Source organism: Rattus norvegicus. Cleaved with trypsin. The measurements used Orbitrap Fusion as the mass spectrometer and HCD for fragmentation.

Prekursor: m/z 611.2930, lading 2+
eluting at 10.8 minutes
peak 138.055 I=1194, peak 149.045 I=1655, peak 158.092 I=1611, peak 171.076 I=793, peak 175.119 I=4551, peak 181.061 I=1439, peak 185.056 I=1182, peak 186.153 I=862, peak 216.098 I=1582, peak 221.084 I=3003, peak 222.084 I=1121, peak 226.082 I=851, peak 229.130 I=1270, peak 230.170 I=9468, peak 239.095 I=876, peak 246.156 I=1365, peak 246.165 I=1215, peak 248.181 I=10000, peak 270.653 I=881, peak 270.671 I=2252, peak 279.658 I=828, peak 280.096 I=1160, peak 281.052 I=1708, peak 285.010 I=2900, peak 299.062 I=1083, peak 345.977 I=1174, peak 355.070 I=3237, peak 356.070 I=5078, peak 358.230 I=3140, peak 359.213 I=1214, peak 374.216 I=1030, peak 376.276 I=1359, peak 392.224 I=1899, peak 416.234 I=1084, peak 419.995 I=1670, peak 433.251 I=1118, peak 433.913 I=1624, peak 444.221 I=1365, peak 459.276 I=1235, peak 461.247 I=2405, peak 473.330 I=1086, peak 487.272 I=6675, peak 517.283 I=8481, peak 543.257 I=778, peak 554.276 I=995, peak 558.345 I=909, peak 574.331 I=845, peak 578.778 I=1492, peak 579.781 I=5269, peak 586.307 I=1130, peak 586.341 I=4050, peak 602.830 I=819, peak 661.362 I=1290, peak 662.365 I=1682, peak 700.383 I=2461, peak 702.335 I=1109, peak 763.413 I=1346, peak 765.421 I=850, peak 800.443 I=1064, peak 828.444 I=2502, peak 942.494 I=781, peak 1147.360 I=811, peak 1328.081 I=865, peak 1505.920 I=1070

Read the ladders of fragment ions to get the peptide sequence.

For precursor m/z 611.2930 and charge 2+: neutral mass 1220.571 Da.

In the b series, reading runs from the N-terminus and begins at a proton (1.007):
b1 358.230: +357.223 = Q with the terminal +229.16
b2 487.272: +129.042 = E
b3 586.341: +99.069 = V
b4 700.383: +114.042 = N
b5 828.444: +128.061 = Q
b6 942.494: +114.050 = N
From the last b ion to the whole peptide (MH+, less water): 261.07 = tentatively C(+57.02) + T, or M(+15.99) + N, order unknown

So far the sequence reads (+229.16)-QEVNQN[gap 261.07], with masses in place of the unread parts.

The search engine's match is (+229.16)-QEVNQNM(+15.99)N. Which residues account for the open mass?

261.07 = M(+15.99)N (calculated 261.078)
The peptide's calculated mass is 1220.566 Da.

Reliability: 98%
Peak assignments: [(216.098, "y2-CH4SO"), (230.170, "cleaved tag"), (280.096, "y2"), (358.230, "b1"), (459.276, "a2"), (487.272, "b2"), (558.345, "a3"), (586.341, "b3"), (700.383, "b4"), (800.443, "a5"), (828.444, "b5"), (942.494, "b6")]